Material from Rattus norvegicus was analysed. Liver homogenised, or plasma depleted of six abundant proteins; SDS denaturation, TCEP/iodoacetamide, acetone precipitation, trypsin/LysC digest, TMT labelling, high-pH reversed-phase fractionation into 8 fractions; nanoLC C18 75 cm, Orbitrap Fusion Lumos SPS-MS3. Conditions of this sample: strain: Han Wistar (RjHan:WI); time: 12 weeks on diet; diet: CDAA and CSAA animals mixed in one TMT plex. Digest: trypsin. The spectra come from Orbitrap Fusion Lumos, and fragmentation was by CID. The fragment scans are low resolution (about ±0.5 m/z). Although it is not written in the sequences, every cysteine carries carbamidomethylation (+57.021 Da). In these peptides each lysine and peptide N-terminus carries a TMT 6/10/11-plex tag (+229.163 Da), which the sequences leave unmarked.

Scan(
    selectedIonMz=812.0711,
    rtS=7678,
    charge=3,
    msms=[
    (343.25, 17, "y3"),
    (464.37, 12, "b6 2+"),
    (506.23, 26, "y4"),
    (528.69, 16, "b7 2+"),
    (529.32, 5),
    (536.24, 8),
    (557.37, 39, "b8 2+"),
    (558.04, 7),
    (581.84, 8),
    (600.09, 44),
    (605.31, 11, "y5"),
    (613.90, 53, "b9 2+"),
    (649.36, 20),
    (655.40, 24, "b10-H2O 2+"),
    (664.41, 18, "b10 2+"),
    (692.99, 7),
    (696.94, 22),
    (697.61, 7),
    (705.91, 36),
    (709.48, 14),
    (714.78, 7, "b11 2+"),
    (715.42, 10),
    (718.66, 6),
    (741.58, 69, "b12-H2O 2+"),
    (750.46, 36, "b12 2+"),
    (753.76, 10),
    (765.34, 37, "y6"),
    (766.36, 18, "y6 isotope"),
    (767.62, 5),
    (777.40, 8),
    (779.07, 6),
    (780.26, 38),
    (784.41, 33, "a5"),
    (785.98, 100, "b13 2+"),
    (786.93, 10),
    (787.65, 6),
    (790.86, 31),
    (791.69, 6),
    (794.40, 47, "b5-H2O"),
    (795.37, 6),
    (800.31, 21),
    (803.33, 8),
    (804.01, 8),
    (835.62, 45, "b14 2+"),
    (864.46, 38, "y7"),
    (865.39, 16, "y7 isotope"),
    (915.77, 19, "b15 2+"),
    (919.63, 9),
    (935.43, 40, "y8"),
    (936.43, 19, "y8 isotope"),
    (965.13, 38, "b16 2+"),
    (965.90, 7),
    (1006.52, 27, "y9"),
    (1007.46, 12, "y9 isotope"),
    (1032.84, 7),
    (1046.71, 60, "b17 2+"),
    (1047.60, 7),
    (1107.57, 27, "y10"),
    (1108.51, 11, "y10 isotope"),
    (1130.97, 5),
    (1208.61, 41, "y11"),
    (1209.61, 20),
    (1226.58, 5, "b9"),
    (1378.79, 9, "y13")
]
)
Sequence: ALNM[Oxidation]HDEGITTAAVCVYPAR - very high
Calculated monoisotopic mass: 2433.1984 Da; Intensity explained: 70%; Cleavages seen: 12 of 19; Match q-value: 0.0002; Protein: deoxyribose-phosphate aldolase (Dera, F1M1H0); Protein positions: 86-105; Protein's organism: Rattus norvegicus